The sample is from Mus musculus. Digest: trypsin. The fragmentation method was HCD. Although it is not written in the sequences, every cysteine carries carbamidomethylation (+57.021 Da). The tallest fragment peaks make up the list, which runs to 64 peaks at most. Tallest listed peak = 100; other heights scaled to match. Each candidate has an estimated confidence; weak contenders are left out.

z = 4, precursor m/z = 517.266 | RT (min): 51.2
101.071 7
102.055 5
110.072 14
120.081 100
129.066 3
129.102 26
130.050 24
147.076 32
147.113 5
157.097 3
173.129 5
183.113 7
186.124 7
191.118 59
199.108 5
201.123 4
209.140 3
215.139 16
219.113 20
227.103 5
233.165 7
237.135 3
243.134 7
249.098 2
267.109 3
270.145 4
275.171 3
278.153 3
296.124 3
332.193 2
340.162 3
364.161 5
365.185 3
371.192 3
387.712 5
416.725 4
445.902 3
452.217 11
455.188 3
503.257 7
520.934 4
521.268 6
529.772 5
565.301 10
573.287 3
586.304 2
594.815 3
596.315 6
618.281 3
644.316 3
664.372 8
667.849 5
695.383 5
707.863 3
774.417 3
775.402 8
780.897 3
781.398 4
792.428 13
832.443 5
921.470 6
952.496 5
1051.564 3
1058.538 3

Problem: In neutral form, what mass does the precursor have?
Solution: Neutral mass = 4 × (m/z − 1.00728) = 2065.035 Da.

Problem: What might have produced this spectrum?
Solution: AFLSSPEHVNRPIN(deam)GNGKQ 95%

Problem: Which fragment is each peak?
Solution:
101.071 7 imm Q
102.055 5 imm E
110.072 14 imm H
120.081 100 imm F
129.066 3 y1-H2O
129.102 26 ?
130.050 24 y1-NH3
147.076 32 y1
147.113 5 ?
157.097 3 ?
173.129 5 internal LS-CO
183.113 7 internal LS-H2O
186.124 7 internal GK
191.118 59 a2
199.108 5 internal PE-CO
201.123 4 internal LS
209.140 3 internal HV-CO
215.139 16 ?
219.113 20 b2
227.103 5 internal PE
233.165 7 ?
237.135 3 internal HV
243.134 7 ?
249.098 2 internal EH-H2O
267.109 3 internal EH
270.145 4 ?
275.171 3 y2
278.153 3 ?
296.124 3 ?
332.193 2 b3
340.162 3 ?
364.161 5 internal PEH
365.185 3 ?
371.192 3 ?
387.712 5 ?
416.725 4 ?
445.902 3 b12^3+
452.217 11 ?
455.188 3 ?
503.257 7 y5
520.934 4 y14^3+
521.268 6 y14^3+ iso1
529.772 5 ?
565.301 10 ?
573.287 3 ?
586.304 2 ?
594.815 3 ?
596.315 6 ?
618.281 3 y6
644.316 3 ?
664.372 8 ?
667.849 5 y12^2+
695.383 5 ?
707.863 3 ?
774.417 3 ?
775.402 8 ?
780.897 3 y14^2+
781.398 4 y14^2+ iso1
792.428 13 ?
832.443 5 ?
921.470 6 ?
952.496 5 ?
1051.564 3 ?
1058.538 3 ?

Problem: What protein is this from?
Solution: Glutathione S-transferase P 2 (Gstp2, P46425), residues 192 to 210; number of other genes with the same peptide: 1.